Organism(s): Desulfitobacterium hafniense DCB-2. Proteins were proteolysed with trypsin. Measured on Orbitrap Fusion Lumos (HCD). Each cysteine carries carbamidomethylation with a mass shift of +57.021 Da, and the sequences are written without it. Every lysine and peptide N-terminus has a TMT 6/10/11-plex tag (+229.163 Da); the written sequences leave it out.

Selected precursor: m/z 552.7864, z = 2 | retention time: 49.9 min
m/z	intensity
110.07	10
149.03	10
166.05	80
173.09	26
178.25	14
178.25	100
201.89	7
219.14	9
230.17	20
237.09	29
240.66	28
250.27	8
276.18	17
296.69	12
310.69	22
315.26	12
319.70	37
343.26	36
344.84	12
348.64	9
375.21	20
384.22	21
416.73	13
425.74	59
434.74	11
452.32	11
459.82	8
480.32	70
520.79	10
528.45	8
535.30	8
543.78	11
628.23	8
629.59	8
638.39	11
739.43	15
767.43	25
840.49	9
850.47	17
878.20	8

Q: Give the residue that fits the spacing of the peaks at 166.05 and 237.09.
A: The gap equals 71.04 and corresponds to alanine (A), which has a residue mass of 71.04.

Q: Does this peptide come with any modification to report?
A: Yes. Mods: oxidation on M8.

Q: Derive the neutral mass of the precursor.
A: 1103.558 Da, the result of (m/z minus 1.00728) times 2.

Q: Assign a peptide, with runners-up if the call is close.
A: LHASETAM[+15.9949]
P(correct): 99%
Could also be: none close

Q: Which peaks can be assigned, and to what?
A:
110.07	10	imm H
149.03	10	?
166.05	80	y1
173.09	26	y2-CH4SO
178.25	14	?
178.25	100	?
201.89	7	?
219.14	9	?
230.17	20	whole tag
237.09	29	y2
240.66	28	?
250.27	8	?
276.18	17	?
296.69	12	?
310.69	22	b4-H2O(2+)
315.26	12	a1
319.70	37	b4(2+)
343.26	36	b1
344.84	12	?
348.64	9	?
375.21	20	b5-H2O(2+)
384.22	21	b5(2+)
416.73	13	?
425.74	59	b6-H2O(2+)
434.74	11	b6(2+)
452.32	11	a2
459.82	8	?
480.32	70	b2
520.79	10	prec-CH4SO(2+)
528.45	8	?
535.30	8	?
543.78	11	prec-H2O(2+)
628.23	8	?
629.59	8	?
638.39	11	b4
739.43	15	a5
767.43	25	b5
840.49	9	?
850.47	17	b6-H2O
878.20	8	?

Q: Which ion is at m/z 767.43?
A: Ion b5 is the peak at m/z 767.43: the first 5 residues (LHASE), charge 1+.